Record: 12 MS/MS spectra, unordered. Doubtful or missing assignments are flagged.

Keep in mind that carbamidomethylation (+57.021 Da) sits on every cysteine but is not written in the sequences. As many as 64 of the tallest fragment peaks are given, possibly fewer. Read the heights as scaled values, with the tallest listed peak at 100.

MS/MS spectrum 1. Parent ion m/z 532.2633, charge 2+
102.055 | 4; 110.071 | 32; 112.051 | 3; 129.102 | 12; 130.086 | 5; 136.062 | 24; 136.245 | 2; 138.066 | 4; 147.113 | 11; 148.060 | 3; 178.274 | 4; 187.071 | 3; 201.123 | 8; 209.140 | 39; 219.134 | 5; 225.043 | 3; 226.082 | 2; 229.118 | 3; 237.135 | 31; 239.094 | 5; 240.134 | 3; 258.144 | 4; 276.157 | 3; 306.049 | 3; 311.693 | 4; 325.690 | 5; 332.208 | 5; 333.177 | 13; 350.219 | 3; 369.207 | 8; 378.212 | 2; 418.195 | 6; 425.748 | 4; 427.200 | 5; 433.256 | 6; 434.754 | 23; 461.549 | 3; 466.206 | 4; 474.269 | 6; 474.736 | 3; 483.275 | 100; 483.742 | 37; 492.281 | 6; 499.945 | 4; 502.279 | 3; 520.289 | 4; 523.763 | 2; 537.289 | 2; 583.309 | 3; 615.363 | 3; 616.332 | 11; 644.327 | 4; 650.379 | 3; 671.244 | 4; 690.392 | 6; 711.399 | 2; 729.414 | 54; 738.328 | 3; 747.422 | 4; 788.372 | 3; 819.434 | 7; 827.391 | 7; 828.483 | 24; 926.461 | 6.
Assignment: HVLT(ph)SIGEK (confidence 0.95); else HVLTS(ph)IGEK (confidence 0.05)
Peak labels (best match): Imm-E (102.055); Imm-H (110.071); y(1)-H2O (129.102); y(1)-NH3 (130.086); y(1) (147.113); internal-GE (187.071); internal-SI (201.123); a(2) (209.140); b(2) (237.135); y(2)-H2O (258.144); y(2) (276.157); b(3)-H2O (332.208); y(3) (333.177); b(3) (350.219); b(4)-H3PO4 (433.256); precursor-H3PO4^2+ (483.275); b(5)-H3PO4 (520.289); y(6)-H3PO4 (616.332); b(7)-H3PO4 (690.392); y(7)-H3PO4 (729.414); b(7) (788.372); b(8)-H3PO4 (819.434); y(7) (827.391); y(8)-H3PO4 (828.483); y(8) (926.461)

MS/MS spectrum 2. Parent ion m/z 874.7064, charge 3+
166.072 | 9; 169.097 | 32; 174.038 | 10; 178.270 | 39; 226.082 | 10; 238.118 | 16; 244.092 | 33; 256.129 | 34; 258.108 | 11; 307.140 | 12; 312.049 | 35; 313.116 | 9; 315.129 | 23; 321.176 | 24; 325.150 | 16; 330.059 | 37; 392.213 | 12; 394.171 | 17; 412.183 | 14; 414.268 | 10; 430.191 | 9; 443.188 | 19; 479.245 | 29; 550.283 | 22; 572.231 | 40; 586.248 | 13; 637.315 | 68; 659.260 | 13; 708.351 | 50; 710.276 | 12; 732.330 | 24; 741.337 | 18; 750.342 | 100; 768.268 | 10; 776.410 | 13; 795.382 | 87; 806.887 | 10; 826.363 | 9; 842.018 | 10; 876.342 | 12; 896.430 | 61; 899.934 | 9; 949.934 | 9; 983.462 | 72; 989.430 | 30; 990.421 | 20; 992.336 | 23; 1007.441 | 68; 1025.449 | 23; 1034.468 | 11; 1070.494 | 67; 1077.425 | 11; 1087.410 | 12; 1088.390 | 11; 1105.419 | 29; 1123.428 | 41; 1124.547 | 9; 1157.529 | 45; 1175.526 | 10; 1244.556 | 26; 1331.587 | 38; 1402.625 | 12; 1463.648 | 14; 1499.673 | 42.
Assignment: NEAQESS(ph)PSLPASSSSSTSASASASSK (confidence 0.95)
Peak labels: internal-PA (169.097); b(2)-H2O (226.082); internal-PAS-H2O (238.118); b(2) (244.092); internal-PAS (256.129); internal-QE (258.108); b(3) (315.129); y(3) (321.176); y(4) (392.213); internal-PASSS (430.191); b(4) (443.188); y(5) (479.245); y(6) (550.283); b(5) (572.231); y(7) (637.315); b(6) (659.260); y(8) (708.351); y(17)-H2O^2+ (741.337); y(17)^2+ (750.342); y(9) (795.382); y(18)^2+ (806.887); y(10) (896.430); y(11) (983.462); b(9)-H2O (992.336); b(10)-H3PO4 (1025.449); y(12) (1070.494); b(10)-H2O (1105.419); b(10) (1123.428); y(13) (1157.529); y(14) (1244.556); y(15) (1331.587); y(16) (1402.625); y(17) (1499.673)

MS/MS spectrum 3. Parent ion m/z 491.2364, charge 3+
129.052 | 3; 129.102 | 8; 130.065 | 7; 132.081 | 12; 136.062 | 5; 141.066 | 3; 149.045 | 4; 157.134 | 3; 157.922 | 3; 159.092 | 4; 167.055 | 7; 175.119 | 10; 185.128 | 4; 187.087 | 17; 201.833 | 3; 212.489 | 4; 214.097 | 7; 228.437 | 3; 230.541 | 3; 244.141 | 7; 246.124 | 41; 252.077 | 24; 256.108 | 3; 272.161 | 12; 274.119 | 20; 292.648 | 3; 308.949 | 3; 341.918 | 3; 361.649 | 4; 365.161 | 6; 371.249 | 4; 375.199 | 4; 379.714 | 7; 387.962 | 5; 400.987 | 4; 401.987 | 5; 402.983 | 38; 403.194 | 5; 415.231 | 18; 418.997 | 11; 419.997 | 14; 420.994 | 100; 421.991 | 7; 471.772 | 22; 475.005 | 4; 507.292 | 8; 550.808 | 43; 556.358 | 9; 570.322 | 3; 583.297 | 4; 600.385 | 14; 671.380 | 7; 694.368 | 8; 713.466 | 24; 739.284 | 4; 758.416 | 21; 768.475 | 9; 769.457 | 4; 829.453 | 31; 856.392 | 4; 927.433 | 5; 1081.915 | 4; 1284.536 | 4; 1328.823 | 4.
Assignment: SWSAIASDAIKS(ph)R (confidence 0.99)
Peak labels: Imm-W (159.092); y(1) (175.119); y(2)-H3PO4 (244.141); a(2) (246.124); b(2)-H2O (256.108); internal-SAI (272.161); b(2) (274.119); y(7)-H3PO4^2+ (379.714); y(8)-H3PO4^2+ (415.231); y(9)-H3PO4^2+ (471.772); y(10)-H3PO4^2+ (507.292); y(11)-H3PO4^2+ (550.808); y(5)-H3PO4 (556.358); y(4) (583.297); y(6)-H3PO4 (671.380); y(7)-H3PO4 (758.416); y(8)-H3PO4 (829.453); y(7) (856.392); y(8) (927.433)

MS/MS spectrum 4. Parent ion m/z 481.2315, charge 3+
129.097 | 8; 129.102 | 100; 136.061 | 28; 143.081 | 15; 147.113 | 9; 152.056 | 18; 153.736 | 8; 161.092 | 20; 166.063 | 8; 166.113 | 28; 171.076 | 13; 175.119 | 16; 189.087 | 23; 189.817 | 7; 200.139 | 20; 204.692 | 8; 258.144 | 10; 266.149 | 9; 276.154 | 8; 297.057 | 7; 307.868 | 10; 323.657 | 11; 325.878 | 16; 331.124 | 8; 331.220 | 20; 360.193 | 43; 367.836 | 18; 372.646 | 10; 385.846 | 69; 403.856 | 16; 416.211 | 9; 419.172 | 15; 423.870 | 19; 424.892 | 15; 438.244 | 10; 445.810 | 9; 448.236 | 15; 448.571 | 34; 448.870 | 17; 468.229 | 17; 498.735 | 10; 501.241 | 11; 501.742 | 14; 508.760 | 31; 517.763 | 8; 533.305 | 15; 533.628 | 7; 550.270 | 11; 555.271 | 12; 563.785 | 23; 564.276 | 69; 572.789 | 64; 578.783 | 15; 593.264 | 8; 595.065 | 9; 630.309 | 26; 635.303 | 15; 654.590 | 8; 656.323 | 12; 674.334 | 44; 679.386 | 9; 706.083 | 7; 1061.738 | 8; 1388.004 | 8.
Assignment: AKQS(ph)LDVSSDRR (confidence 0.95)
Peak labels: y(2)^2+ (166.113); y(1) (175.119); b(2) (200.139); y(2) (331.220); y(6)^2+ (360.193); precursor-H3PO4^3+ (448.571); y(9)-H3PO4^2+ (508.760); y(10)-H3PO4^2+ (572.789)

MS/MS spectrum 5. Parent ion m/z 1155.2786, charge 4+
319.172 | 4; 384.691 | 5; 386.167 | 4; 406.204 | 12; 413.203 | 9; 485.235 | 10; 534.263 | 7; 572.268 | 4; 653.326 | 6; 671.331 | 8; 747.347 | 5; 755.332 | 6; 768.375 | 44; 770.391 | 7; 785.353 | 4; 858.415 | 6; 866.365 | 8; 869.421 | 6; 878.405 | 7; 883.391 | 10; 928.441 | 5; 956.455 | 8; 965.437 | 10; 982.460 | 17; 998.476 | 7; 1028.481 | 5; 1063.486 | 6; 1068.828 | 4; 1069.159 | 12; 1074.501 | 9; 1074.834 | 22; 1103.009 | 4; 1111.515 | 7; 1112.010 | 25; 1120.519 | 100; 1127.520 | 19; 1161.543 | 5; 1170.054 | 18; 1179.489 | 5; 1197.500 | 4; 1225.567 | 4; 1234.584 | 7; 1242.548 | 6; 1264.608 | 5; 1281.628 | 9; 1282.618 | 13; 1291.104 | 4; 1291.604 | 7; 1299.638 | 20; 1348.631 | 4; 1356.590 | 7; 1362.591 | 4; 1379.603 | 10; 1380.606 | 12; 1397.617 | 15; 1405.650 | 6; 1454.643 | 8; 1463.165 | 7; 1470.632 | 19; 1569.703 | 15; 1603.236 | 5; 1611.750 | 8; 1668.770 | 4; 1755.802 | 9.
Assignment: FSSFFNKS(ph)ATSLPSLDNNNQVPSSNVSVVNNDGNSTPHQSGSR (confidence 0.55); else FSS(ph)FFNKSATSLPSLDNNNQVPSSNVSVVNNDGNSTPHQSGSR (confidence 0.15); else FS(ph)SFFNKSATSLPSLDNNNQVPSSNVSVVNNDGNSTPHQSGSR (confidence 0.15); else FSSFFNKSAT(ph)SLPSLDNNNQVPSSNVSVVNNDGNSTPHQSGSR (confidence 0.10)
Peak labels (best match): y(3) (319.172); y(7)^2+ (384.691); internal-PSSN (386.167); y(4) (406.204); internal-PSLD (413.203); internal-PSSNV (485.235); y(5) (534.263); internal-PSSNVS (572.268); y(22)^3+ (747.347); y(7) (768.375); y(15)^2+ (785.353); b(7) (858.415); y(8) (869.421); y(17)^2+ (878.405); y(9) (956.455); b(9)-H3PO4 (998.476); y(20)^2+ (1028.481); y(21)-NH3^2+ (1063.486); y(31)^3+ (1074.501); y(31)^3+ isotope (1074.834); y(22)-H2O^2+ (1111.515); y(22)-NH3^2+ (1112.010); y(22)^2+ (1120.519); y(11) (1127.520); y(23)-NH3^2+ (1161.543); y(23)^2+ (1170.054); b(10)-H2O (1179.489); b(10) (1197.500); y(12) (1242.548); y(25)^2+ (1291.104); y(25)^2+ isotope (1291.604); b(12)-H3PO4 (1299.638); y(13) (1356.590); b(12)-H2O (1379.603); b(12)-H2O isotope (1380.606); b(12) (1397.617); y(14) (1470.632); y(15) (1569.703); y(16) (1668.770); y(17) (1755.802)

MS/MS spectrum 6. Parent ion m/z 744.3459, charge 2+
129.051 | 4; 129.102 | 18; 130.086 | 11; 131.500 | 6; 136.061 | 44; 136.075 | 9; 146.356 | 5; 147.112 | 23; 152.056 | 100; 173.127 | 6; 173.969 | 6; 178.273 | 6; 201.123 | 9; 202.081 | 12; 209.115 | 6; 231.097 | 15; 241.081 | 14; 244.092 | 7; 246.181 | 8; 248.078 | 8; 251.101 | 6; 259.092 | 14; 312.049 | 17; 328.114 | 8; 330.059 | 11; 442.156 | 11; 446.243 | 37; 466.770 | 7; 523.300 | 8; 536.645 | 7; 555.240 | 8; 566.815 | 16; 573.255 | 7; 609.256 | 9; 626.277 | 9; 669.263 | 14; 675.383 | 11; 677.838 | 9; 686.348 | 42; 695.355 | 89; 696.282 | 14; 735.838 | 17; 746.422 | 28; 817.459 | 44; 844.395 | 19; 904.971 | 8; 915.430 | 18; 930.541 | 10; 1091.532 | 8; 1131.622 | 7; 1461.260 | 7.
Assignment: EESNLAATKS(ph)MVK (confidence 0.95)
Peak labels: y(1)-H2O (129.102); y(1)-NH3 (130.086); y(1) (147.112); internal-SN (202.081); a(2) (231.097); b(2)-H2O (241.081); y(2) (246.181); b(2) (259.092); b(3)-H2O (328.114); b(4)-H2O (442.156); y(4)-H3PO4 (446.243); b(5)-H2O (555.240); b(5) (573.255); b(6)-H2O (626.277); y(6)-H3PO4 (675.383); precursor-H3PO4^2+ (695.355); precursor-NH3^2+ (735.838); y(7)-H3PO4 (746.422); y(8)-H3PO4 (817.459); y(7) (844.395); y(8) (915.430); y(9)-H3PO4 (930.541); y(11)-H3PO4 (1131.622)

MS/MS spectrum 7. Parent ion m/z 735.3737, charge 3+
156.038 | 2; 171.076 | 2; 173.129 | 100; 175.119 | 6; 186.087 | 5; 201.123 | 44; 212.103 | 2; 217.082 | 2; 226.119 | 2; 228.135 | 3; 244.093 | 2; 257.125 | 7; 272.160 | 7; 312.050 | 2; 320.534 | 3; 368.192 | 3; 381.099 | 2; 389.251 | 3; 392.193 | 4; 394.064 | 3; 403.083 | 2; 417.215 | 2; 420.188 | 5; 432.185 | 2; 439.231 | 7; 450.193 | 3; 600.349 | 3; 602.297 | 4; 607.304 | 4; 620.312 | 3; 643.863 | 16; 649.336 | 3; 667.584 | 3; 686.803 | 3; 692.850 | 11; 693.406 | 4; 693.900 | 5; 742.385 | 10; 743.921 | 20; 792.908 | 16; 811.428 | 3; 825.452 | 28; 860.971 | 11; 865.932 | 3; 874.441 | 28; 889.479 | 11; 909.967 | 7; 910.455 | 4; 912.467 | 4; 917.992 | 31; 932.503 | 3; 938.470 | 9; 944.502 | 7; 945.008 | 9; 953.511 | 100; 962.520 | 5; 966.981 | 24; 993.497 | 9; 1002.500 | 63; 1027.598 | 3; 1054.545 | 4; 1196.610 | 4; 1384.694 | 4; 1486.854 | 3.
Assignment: TVAGGAYTVSTAAAATVRS(ph)TIR (confidence 0.80); else TVAGGAYTVSTAAAAT(ph)VRSTIR (confidence 0.15); else TVAGGAYTVSTAAAATVRST(ph)IR (confidence 0.05)
Peak labels (best match): a(2) (173.129); y(1) (175.119); internal-AGG (186.087); b(2) (201.123); internal-VAG (228.135); internal-AGGA (257.125); b(3) (272.160); b(5)-H2O (368.192); y(3) (389.251); b(6)-H2O (439.231); y(12)-H3PO4^2+ (600.349); b(7)-H2O (602.297); y(13)-H3PO4^2+ (643.863); y(12)^2+ (649.336); y(13)^2+ (692.850); y(14)^2+ (742.385); y(15)-H3PO4^2+ (743.921); y(15)^2+ (792.908); y(16)-H3PO4^2+ (825.452); y(17)-H3PO4^2+ (860.971); y(16)-NH3^2+ (865.932); y(16)^2+ (874.441); y(18)-H3PO4^2+ (889.479); y(17)^2+ (909.967); y(17)^2+ isotope (910.455); y(7) (912.467); y(19)-H3PO4^2+ (917.992); y(18)^2+ (938.470); y(20)-H3PO4^2+ (953.511); y(19)^2+ (966.981); y(20)-H2O^2+ (993.497); y(20)^2+ (1002.500); y(10)-H3PO4 (1027.598); y(9) (1054.545); y(11) (1196.610); y(13) (1384.694)

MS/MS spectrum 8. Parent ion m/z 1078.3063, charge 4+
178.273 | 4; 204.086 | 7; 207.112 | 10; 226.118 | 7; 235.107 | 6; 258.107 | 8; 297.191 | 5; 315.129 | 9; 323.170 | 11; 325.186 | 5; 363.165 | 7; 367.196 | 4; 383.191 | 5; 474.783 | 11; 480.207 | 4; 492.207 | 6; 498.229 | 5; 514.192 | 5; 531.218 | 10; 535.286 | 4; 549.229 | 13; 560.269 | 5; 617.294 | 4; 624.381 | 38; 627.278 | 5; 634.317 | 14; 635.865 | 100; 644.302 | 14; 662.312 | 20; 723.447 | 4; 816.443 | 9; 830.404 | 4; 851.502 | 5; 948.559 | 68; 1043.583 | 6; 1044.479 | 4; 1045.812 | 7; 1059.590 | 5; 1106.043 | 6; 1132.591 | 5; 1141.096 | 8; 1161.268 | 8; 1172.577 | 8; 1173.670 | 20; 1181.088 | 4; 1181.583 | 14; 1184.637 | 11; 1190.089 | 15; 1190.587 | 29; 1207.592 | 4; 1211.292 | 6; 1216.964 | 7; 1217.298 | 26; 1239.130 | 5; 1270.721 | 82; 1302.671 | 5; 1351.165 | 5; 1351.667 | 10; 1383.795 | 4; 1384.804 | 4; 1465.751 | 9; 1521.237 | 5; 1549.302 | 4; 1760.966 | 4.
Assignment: no peptide assigned

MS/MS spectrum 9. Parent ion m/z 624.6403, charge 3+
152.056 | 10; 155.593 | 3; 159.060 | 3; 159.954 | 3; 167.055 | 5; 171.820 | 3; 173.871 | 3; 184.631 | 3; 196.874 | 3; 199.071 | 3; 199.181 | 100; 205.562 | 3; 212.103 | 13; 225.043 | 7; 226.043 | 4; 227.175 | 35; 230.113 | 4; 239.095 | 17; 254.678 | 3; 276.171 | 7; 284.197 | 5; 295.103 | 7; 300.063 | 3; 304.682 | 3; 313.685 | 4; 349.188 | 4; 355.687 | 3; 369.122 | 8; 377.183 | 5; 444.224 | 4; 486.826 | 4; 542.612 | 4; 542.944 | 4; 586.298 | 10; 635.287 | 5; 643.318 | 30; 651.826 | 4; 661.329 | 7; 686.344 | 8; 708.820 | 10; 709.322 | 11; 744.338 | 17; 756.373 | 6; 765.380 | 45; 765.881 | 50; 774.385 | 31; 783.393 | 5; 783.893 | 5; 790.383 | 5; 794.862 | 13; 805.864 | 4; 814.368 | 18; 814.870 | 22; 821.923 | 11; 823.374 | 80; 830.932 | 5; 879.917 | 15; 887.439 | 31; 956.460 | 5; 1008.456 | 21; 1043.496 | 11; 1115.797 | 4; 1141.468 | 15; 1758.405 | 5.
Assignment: LLGTAFKSS(ph)PFGGSSHAK (confidence 0.95); else LLGTAFKS(ph)SPFGGSSHAK (confidence 0.05)
Peak labels (best match): a(2) (199.181); internal-GTA-H2O (212.103); b(2) (227.175); internal-GTA (230.113); internal-FK (276.171); b(3) (284.197); internal-GTAF (377.183); y(9)^2+ (444.224); y(6) (586.298); y(12)^2+ (635.287); y(7) (643.318); y(13)^2+ (708.820); y(13)^2+ isotope (709.322); y(14)^2+ (744.338); y(16)-H3PO4^2+ (774.385); y(8) (790.383); y(15)^2+ (794.862); y(16)-H2O^2+ (814.368); y(16)-H2O^2+ isotope (814.870); y(16)^2+ (823.374); y(17)-H3PO4^2+ (830.932); y(17)^2+ (879.917); y(9) (887.439); y(10)-H3PO4 (956.460); y(11)-H3PO4 (1043.496); y(11) (1141.468)

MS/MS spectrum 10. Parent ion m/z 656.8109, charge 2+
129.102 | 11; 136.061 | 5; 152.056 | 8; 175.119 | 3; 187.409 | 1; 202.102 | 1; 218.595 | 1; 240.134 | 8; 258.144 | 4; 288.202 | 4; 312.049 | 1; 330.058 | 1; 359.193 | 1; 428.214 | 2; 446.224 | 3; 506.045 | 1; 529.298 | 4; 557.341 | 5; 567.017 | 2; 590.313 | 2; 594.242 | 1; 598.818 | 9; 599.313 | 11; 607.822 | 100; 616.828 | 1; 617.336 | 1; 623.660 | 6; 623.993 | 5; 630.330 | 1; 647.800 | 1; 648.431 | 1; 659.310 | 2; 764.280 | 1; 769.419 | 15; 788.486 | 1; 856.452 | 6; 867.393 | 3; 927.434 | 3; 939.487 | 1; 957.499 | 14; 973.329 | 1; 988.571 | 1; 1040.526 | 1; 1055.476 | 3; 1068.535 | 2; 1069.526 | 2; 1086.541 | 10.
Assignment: KETSPDSIS(ph)IR (confidence 0.55); else KETSPDS(ph)ISIR (confidence 0.45)
Peak labels (best match): y(1) (175.119); b(2)-H2O (240.134); b(2) (258.144); y(2) (288.202); b(3) (359.193); b(4)-H2O (428.214); b(4) (446.224); y(5)-H3PO4 (557.341); precursor-H3PO4^2+ (607.822); precursor-H2O^2+ (647.800); y(7)-H3PO4 (769.419); y(8)-H3PO4 (856.452); y(7) (867.393); b(9)-H3PO4 (927.434); y(9)-H3PO4 (957.499); b(10)-H3PO4 (1040.526); y(9) (1055.476); y(10)-H3PO4 (1086.541)

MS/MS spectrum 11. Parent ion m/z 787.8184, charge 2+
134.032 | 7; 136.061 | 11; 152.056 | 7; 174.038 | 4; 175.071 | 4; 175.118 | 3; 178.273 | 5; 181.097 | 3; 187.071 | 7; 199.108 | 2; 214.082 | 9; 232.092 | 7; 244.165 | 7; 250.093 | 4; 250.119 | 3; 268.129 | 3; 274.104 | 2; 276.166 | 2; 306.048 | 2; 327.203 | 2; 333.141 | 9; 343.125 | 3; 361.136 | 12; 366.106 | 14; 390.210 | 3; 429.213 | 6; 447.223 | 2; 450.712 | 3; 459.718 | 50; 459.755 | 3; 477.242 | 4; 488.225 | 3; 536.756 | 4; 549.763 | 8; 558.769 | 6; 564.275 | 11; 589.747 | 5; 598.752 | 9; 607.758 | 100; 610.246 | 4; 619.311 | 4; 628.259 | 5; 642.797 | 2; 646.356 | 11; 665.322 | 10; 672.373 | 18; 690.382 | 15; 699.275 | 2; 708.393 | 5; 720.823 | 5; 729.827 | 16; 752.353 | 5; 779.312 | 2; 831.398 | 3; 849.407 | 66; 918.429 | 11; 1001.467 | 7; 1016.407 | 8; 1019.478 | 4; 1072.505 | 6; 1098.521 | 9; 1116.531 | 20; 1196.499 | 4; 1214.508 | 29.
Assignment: SSGEPTS(ph)PSTSSNTR (confidence 0.99)
Peak labels: b(2) (175.071); y(1) (175.118); internal-PT-H2O (181.097); internal-GE (187.071); internal-PT (199.108); b(3)-H2O (214.082); b(3) (232.092); internal-SGE (274.104); y(2) (276.166); a(4) (333.141); b(4)-H2O (343.125); b(4) (361.136); internal-PTS(ph) (366.106); y(3) (390.210); y(9)-H3PO4^2+ (459.718); y(4) (477.242); y(11)-H3PO4^2+ (558.769); y(5) (564.275); y(11)-H2O^2+ (598.752); y(11)^2+ (607.758); b(7)-H3PO4 (628.259); y(6) (665.322); y(7) (752.353); precursor-NH3^2+ (779.312); y(8)-H2O (831.398); y(8) (849.407); y(9)-H3PO4 (918.429); y(9) (1016.407); y(10)-H3PO4 (1019.478); y(11)-H3PO4 (1116.531); y(11)-H2O (1196.499); y(11) (1214.508)

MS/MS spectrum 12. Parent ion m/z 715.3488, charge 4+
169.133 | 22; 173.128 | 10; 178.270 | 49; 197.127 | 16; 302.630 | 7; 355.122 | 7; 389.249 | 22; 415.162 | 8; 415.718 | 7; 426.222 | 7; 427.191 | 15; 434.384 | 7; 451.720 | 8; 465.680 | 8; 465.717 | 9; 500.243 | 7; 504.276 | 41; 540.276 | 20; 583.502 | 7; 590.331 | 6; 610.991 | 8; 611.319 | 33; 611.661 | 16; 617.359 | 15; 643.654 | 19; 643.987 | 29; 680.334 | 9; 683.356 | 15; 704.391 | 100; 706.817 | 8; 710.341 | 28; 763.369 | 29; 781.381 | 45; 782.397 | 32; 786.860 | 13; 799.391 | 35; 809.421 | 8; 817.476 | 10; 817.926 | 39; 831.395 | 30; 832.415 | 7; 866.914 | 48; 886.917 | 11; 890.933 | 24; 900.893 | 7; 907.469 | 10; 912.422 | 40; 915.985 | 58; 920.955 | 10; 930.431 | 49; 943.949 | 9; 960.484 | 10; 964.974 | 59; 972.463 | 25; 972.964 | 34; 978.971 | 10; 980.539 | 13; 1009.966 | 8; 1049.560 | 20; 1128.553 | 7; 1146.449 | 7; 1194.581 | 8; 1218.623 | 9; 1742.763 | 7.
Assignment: STTHIASTMPVAGNQSKS(ph)YISLDTLR (confidence 0.80); else STTHIASTMPVAGNQS(ph)KSYISLDTLR (confidence 0.15)
Peak labels (best match): internal-PV-CO (169.133); internal-PV (197.127); y(3) (389.249); b(4) (427.191); b(9)^2+ (465.717); y(4) (504.276); b(5) (540.276); y(5) (617.359); y(17)^3+ (643.654); y(17)^3+ isotope (643.987); b(7)-H2O (680.334); y(6) (704.391); b(8)-H2O (781.381); b(8)-H2O isotope (782.397); b(8) (799.391); y(7) (817.476); y(15)-H3PO4^2+ (817.926); y(14)^2+ (831.395); y(15)^2+ (866.914); b(18)-H3PO4^2+ (890.933); b(9)-H2O (912.422); y(17)-H3PO4^2+ (915.985); b(9) (930.431); y(17)^2+ (964.974); b(19)-H3PO4^2+ (972.463); b(19)-H3PO4^2+ isotope (972.964); y(8) (980.539); y(9)-H3PO4 (1049.560)

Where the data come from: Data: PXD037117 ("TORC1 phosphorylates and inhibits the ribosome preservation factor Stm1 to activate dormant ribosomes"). The study covers Saccharomyces cerevisiae and Homo sapiens. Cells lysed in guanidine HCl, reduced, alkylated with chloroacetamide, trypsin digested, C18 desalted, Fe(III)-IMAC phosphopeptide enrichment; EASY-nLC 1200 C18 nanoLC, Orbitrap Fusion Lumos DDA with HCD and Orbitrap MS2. The measurements were made on Orbitrap Fusion Lumos.